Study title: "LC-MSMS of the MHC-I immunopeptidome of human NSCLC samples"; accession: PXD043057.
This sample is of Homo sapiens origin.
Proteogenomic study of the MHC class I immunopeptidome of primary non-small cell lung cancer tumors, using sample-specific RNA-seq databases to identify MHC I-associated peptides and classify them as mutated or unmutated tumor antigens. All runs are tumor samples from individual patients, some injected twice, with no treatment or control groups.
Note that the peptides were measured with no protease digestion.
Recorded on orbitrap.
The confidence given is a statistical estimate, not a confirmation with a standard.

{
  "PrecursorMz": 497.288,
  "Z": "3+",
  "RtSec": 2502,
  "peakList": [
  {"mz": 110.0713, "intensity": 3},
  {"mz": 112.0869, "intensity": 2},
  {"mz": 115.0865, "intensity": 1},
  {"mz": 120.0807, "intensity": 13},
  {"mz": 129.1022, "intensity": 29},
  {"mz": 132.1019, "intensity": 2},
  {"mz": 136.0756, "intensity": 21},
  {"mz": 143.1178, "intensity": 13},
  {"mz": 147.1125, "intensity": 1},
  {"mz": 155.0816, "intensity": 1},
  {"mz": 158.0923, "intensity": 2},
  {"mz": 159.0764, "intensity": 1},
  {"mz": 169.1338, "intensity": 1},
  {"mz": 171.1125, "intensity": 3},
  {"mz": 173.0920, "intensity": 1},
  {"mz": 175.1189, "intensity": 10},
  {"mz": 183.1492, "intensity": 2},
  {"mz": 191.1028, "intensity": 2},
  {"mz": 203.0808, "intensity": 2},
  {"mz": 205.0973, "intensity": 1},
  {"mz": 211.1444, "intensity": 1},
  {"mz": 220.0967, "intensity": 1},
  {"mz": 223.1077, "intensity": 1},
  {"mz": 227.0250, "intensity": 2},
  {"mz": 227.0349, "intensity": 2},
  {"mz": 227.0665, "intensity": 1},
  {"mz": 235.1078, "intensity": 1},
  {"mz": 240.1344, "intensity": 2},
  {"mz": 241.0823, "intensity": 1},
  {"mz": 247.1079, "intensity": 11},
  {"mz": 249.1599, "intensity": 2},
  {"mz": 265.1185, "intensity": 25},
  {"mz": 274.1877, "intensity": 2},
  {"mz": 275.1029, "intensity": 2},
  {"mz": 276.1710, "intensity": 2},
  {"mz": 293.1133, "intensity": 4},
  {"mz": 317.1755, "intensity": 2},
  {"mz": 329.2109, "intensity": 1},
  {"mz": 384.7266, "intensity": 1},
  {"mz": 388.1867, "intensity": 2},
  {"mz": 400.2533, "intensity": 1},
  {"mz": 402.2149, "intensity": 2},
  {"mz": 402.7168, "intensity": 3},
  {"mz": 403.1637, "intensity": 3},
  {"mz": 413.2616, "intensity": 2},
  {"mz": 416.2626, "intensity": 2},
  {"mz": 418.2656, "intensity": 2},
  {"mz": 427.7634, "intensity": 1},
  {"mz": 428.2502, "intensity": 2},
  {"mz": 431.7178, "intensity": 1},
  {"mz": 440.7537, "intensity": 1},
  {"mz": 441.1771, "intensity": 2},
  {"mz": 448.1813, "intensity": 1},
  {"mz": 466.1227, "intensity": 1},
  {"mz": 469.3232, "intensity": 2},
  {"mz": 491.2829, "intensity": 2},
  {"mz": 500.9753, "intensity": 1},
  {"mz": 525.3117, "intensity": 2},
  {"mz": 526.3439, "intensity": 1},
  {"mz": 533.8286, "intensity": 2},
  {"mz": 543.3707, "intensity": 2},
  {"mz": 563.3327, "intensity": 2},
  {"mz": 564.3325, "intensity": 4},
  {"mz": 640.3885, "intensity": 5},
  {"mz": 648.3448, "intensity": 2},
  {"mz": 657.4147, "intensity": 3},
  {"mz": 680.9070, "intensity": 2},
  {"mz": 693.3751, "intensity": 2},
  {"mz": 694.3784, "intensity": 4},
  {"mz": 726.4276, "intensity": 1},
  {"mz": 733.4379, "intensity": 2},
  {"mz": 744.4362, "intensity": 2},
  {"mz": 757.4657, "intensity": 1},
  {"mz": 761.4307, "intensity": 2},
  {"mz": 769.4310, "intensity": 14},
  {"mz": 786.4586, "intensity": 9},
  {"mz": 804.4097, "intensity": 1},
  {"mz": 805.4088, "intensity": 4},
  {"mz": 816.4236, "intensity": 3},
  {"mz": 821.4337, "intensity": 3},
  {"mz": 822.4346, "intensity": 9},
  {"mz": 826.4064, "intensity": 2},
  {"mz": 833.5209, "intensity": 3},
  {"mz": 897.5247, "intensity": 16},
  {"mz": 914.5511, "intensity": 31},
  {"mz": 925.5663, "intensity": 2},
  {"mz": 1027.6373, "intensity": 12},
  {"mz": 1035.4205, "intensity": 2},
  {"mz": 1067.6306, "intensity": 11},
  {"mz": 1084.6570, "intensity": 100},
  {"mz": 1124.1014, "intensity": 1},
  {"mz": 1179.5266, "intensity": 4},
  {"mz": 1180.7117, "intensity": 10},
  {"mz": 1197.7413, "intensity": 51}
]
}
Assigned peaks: 112.09 (Imm-R-NH3); 136.08 (Imm-Y); 143.12 (int LG-CO); 158.09 (y1-NH3); 171.11 (int LG); 175.12 (y1); 265.12 (a2); 274.19 (y2); 275.10 (b2-H2O); 293.11 (b2); 329.21 (y5(2+)); 384.73 (y6-H2O(2+)); 388.19 (b3-H2O); 413.26 (y3-NH3); 428.25 (int GLKE); 491.28 (prec-H2O(3+)); 526.34 (y4-NH3); 533.83 (y9-H2O(2+)); 543.37 (y4); 640.39 (y5-NH3); 657.41 (y5); 680.91 (y11(2+)); 769.43 (y6-NH3); 786.46 (y6); 897.52 (y7-NH3); 914.55 (y7); 1027.64 (y8); 1067.63 (y9-NH3); 1084.66 (y9); 1180.71 (y10-NH3); 1197.74 (y10)
Plausible peptides: {"EYLGLKENIRVR": "firm"}
Molecular formula: C66H112N20O19 | Bonds covered: 10 of 11 | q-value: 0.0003 | Precursor neutral mass: 1488.842 Da